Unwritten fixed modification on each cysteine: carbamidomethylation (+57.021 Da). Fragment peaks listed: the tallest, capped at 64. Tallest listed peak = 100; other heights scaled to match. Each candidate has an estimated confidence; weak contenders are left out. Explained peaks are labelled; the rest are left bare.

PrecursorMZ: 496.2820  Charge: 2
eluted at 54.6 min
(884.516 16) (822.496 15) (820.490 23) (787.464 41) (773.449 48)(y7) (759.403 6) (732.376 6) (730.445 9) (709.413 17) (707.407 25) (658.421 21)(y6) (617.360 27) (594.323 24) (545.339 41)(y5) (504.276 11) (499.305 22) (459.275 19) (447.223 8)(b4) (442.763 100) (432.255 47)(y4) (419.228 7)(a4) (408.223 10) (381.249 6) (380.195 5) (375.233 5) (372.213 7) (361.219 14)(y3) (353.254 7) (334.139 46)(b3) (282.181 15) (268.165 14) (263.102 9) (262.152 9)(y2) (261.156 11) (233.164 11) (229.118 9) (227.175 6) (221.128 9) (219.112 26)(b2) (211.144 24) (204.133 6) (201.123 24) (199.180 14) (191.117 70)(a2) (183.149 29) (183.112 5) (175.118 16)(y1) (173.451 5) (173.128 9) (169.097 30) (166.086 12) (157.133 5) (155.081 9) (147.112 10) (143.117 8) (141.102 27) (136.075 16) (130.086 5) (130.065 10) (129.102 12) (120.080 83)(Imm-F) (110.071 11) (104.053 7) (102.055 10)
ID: AFDLLAVSR [0.99]
PTMs: none; Elemental formula: C45H74N12O13; Monoisotopic mass: 990.5498 Da; Share of listed intensity explained: 36%; Bonds covered: 7 of 8; Measured neutral mass: 990.549 Da; Stretches of unproven order: A1-F2
Probably co-isolated: APLLSVFGGK/2 at m/z 494.79, with 147.112: y1; 169.097: b2; 204.133: y2; 261.156: y3; 282.181: b3; 408.223: y4; 594.323: y6; 707.407: y7; 820.490: y8

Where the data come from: Proteins were proteolysed with trypsin. Which instrument and fragmentation? Orbitrap Fusion and HCD.